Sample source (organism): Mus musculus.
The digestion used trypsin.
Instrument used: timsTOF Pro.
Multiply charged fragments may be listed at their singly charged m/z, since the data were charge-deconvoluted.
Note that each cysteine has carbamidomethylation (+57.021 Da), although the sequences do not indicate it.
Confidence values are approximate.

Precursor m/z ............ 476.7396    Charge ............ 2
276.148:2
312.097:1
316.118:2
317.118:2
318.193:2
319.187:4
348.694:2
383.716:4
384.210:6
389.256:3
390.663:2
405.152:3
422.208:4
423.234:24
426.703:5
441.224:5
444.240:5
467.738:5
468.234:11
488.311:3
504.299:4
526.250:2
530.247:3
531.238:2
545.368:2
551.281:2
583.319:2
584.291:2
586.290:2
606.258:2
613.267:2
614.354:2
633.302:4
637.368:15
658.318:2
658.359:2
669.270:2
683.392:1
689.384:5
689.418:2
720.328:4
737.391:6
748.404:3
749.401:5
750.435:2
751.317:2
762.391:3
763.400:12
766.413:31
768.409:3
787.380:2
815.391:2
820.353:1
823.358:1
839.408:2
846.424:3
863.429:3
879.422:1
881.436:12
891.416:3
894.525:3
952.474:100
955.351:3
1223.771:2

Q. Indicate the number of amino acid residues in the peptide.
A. A total of 7 residues.

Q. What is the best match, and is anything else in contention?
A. ADEK(+86.04)TFR (prob. 90%)

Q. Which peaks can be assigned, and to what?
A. 423.234 [y3 +TFR], 637.368 [y4 +K(+86.04)], 319.187 [y4²⁺], 766.413 [y5 +E], 383.716 [y5²⁺], 881.436 [y6 +D], 441.224 [y6²⁺], 316.118 [b3 +ADE], 530.247 [b4 +K(+86.04)], 748.404 [y5-H2O], 863.429 [y6-H2O], 467.738 [parent-H2O²⁺], 468.234 [parent-NH3²⁺], 952.474 [parent]

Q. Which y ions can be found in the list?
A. y3, y4, y5 and y6.

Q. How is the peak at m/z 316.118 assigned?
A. It is b3 at m/z 316.118: the first 3 residues (ADE), charge 1+.

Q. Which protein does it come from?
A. Barttin (Bsnd, Q8VIM4), residues 2 to 8.

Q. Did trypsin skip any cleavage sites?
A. Zero.